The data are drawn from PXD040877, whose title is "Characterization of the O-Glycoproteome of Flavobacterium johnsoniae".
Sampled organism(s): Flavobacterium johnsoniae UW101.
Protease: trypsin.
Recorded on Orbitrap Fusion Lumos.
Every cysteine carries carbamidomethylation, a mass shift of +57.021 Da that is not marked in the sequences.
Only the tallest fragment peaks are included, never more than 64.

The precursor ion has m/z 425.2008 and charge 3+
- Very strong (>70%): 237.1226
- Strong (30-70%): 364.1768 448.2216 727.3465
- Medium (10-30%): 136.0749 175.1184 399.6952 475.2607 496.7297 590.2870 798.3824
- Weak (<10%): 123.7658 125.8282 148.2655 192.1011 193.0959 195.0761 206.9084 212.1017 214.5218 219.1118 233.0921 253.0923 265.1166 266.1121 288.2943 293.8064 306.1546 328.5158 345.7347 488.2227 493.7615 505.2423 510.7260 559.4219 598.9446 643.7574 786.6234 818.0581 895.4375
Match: TYNPAHDKGDR
Confidence: 0.99
Modifications: none
Elemental formula: C53H80N18O19
Calculated monoisotopic mass: 1272.5847 Da
Share of listed intensity explained: 77%
Residues the ladder does not order: T1-Y2, K8-D10
Matched peaks: imm Y = 136.07, y1+ = 175.12, int NP = 212.10, a2+ = 237.12, int HD = 253.09, b2+ = 265.12, int PAH = 306.15, y6++ = 364.18, y7++ = 399.70, y8++ = 448.22, y4+ = 475.26, y9-NH3++ = 496.73, y9++ = 505.24, y5+ = 590.29, y6+ = 727.35, y7+ = 798.38, y8+ = 895.44